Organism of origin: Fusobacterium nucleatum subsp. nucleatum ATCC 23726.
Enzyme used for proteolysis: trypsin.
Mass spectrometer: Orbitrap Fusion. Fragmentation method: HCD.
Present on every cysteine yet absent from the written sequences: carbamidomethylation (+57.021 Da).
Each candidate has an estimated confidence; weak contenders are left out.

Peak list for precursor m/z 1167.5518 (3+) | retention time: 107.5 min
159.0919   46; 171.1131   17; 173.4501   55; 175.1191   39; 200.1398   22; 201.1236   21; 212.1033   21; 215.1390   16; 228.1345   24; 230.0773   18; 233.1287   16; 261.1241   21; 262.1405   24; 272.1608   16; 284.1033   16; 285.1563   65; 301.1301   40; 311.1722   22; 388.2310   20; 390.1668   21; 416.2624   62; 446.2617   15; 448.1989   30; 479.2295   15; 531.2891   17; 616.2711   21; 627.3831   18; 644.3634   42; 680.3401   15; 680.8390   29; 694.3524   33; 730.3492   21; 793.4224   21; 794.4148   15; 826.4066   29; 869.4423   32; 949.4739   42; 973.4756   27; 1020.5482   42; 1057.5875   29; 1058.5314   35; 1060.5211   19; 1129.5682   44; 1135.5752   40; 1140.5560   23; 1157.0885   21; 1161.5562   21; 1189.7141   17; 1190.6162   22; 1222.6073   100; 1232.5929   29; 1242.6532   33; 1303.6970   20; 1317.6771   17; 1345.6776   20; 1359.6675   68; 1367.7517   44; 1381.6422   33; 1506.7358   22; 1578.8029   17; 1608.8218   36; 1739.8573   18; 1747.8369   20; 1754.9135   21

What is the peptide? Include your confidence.
ESERNPLFSTAIEENNYFHSDNLVYDLQR
ID confidence: 0.99

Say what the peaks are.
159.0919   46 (?); 171.1131   17 (?); 173.4501   55 (?); 175.1191   39 (y_1); 200.1398   22 (?); 201.1236   21 (?); 212.1033   21 (?); 215.1390   16 (?); 228.1345   24 (?); 230.0773   18 (?); 233.1287   16 (?); 261.1241   21 (?); 262.1405   24 (?); 272.1608   16 (?); 284.1033   16 (?); 285.1563   65 (?); 301.1301   40 (?); 311.1722   22 (?); 388.2310   20 (?); 390.1668   21 (?); 416.2624   62 (y_3); 446.2617   15 (?); 448.1989   30 (YFH internal); 479.2295   15 (?); 531.2891   17 (y_4); 616.2711   21 (b_5); 627.3831   18 (?); 644.3634   42 (?); 680.3401   15 (y_11²⁺); 680.8390   29 (?); 694.3524   33 (y_5); 730.3492   21 (?); 793.4224   21 (y_6); 794.4148   15 (?); 826.4066   29 (b_7); 869.4423   32 (?); 949.4739   42 (?); 973.4756   27 (b_8); 1020.5482   42 (y_8); 1057.5875   29 (?); 1058.5314   35 (?); 1060.5211   19 (?); 1129.5682   44 (?); 1135.5752   40 (y_9); 1140.5560   23 (?); 1157.0885   21 (?); 1161.5562   21 (b_10); 1189.7141   17 (?); 1190.6162   22 (?); 1222.6073   100 (y_10); 1232.5929   29 (b_11); 1242.6532   33 (?); 1303.6970   20 (?); 1317.6771   17 (a_12); 1345.6776   20 (b_12); 1359.6675   68 (y_11); 1367.7517   44 (?); 1381.6422   33 (?); 1506.7358   22 (y_12); 1578.8029   17 (?); 1608.8218   36 (?); 1739.8573   18 (?); 1747.8369   20 (?); 1754.9135   21 (?)

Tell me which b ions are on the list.
b5, b7, b8, b10, b11 and b12.